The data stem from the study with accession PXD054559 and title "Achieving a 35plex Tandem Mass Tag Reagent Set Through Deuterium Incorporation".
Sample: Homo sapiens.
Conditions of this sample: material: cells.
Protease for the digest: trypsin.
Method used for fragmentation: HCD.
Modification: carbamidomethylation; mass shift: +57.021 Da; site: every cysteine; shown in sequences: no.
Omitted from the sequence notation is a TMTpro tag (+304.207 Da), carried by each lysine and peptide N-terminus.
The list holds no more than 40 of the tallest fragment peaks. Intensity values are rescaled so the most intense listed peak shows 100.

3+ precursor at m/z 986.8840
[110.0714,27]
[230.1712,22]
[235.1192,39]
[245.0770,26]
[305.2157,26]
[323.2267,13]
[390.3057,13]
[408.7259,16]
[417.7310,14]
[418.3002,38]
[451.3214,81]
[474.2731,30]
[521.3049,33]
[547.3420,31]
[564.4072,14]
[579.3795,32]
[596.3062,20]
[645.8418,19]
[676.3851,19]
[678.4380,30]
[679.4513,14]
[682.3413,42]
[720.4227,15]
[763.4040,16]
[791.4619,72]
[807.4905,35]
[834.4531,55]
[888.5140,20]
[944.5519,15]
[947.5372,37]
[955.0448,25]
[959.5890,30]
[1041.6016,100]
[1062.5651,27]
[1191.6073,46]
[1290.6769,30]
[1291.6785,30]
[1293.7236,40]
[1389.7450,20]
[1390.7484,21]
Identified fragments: 451.3214 -> y1 +K; 579.3795 -> y2 +Q; 807.4905 -> y4 +EV; 944.5519 -> y5 +H; 1041.6016 -> y6 +P; 521.3049 -> y6++; 418.3002 -> b1 +I; 547.3420 -> b2 +E; 676.3851 -> b3 +E; 834.4531 -> b5 +SA; 947.5372 -> b6 +I; 1062.5651 -> b7 +D; 1191.6073 -> b8 +E; 1290.6769 -> b9 +V; 1389.7450 -> b10 +V; 390.3057 -> a1; 235.1192 -> int PH; 245.0770 -> int DE; 110.0714 -> immonium H; 305.2157 -> whole tag; 1291.6785 -> b9 isotope; 1390.7484 -> b10 isotope
Hits:
  IEESAIDEVVVTNTIPHEVQK	99%
PTMs: only the fixed ones
Theoretical neutral mass: 2957.6207 Da
Precursor mass error: +3.2 ppm
Intensity explained: 63%
Cleavages seen: 14 of 20
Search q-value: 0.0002
Protein match: Phosphoribosyl pyrophosphate synthase-associated protein 2 (PRPSAP2, O60256)
Protein positions: 310-330
Neutral mass: 2957.630 Da